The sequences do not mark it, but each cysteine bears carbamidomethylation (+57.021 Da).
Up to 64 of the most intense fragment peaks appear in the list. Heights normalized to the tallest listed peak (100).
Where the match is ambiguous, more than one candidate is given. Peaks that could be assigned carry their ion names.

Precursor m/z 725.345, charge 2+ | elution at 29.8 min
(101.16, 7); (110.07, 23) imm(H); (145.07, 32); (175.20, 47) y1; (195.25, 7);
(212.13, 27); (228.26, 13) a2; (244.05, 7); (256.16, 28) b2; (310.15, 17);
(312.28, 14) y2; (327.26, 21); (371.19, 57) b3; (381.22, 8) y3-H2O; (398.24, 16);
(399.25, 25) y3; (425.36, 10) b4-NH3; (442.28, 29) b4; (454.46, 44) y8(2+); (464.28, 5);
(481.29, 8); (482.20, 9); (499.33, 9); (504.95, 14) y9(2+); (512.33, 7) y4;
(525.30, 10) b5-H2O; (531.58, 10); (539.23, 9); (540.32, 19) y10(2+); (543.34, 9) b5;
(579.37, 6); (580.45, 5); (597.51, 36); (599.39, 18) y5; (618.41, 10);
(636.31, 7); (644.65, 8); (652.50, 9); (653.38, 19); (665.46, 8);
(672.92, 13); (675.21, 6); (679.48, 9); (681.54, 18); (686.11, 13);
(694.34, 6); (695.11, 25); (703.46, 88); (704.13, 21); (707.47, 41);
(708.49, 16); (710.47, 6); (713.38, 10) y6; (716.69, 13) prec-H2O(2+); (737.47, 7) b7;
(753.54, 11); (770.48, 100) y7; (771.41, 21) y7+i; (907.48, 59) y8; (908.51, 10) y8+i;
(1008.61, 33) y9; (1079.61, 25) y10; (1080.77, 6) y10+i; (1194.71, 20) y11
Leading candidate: (+26.02)-TQDATHGNSLSHR - 90%
Backbone bonds with an ion: 11 of 12 | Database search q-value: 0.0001 | Neutral mass: 1448.675 Da

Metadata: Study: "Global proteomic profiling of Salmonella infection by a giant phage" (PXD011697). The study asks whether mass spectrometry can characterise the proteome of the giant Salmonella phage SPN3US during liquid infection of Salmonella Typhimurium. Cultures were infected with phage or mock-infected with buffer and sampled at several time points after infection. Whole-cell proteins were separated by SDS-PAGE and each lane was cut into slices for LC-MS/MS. The sample: organism: Salmonella enterica serovar Typhimurium; material: cells; medium: M9CA medium with glucose. Cleavage enzyme: trypsin. The mass spectrometer used for acquisition was Orbitrap Fusion Lumos. Fragments were measured at unit resolution, so match them within 0.5 m/z.